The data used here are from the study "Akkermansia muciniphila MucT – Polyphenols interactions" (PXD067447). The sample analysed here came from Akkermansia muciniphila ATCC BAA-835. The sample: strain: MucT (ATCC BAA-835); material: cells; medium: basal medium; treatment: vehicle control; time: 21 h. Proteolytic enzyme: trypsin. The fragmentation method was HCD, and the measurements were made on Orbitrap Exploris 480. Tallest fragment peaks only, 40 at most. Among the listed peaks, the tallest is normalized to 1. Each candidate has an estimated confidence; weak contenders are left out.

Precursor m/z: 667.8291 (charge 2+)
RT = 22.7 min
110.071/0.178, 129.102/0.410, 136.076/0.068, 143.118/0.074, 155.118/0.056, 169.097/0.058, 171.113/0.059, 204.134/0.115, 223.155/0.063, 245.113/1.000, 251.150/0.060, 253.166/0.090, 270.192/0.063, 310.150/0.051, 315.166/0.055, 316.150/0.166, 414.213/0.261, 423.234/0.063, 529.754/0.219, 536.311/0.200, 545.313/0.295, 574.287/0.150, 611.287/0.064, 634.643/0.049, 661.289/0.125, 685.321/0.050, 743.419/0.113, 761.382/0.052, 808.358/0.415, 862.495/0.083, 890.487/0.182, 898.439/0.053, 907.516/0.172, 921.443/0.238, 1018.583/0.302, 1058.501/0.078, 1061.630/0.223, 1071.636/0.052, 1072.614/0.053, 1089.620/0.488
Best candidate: IYHIFGEGGGER (0.90)
Modified residues: none | Formula: C60H87N17O18 | Mass error: +1.6 ppm | Cleavages seen: 5 of 11 | Observed mass: 1333.644 Da | Residues the ladder does not order: G6-R12
What each peak is:
| m/z | ion |
|---|---|
| 808.358 | y8 |
| 414.213 | b3 |
| 921.443 | y9 |
| 529.754 | y10(2+) |
| 110.071 | imm(H) |
| 661.289 | y7 |
| 1058.501 | y10 |
| 136.076 | imm(Y) |
| 611.287 | y11(2+) |
Probably mixed in: IRPVYNFKAPE (2+), giving y2 245.113, b2 270.192, y3 316.150, b6 743.419, b7 890.487, b8 1018.583, b9 1089.620